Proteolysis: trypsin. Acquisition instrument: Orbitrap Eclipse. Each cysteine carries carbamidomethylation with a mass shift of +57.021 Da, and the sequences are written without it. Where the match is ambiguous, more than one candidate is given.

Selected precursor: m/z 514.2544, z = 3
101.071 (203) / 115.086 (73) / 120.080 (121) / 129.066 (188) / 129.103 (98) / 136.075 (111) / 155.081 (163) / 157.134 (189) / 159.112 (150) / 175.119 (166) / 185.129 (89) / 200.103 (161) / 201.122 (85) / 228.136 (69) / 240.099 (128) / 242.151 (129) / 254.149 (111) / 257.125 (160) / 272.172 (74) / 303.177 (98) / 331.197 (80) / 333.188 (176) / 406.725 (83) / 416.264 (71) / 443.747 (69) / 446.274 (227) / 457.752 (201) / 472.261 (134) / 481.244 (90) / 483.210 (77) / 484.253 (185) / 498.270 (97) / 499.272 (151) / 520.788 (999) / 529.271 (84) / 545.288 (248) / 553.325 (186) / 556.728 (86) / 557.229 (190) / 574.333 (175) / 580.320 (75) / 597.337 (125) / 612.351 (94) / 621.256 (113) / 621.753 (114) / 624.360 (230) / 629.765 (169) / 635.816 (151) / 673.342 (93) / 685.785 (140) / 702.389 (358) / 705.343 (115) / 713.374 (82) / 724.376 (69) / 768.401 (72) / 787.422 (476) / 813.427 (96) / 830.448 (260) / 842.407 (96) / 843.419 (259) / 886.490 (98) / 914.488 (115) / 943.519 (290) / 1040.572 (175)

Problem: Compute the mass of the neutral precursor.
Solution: M = (m/z − 1.00728) × 3 = 1539.741 Da.

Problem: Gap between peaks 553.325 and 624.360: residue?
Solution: The difference is 71.035, which corresponds to alanine (A), residue mass 71.037.

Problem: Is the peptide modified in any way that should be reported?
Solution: No, none to report.

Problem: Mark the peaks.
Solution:
y1: 175.119
y3: 303.177
y4: 416.264
y5: 553.325
y6: 624.360
y7: 787.422
y8: 886.490
y8++: 443.747
y9: 943.519
y9++: 472.261
y10: 1040.572
y10++: 520.788
y12++: 635.816
b2: 129.066
b3: 200.103
a2: 101.071
int LAG: 242.151
int PGV: 254.149
imm. Y: 136.075

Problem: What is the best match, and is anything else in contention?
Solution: GAAADDPGVYAHLAGR
Conf.: secure
Likely co-fragmented peptide: VQQQIIQQQLSAR (3+), giving b2 228.136, y3 333.188, y4 446.274, b4 484.253, y5 574.333, b5 597.337, y6 702.389, y7 830.448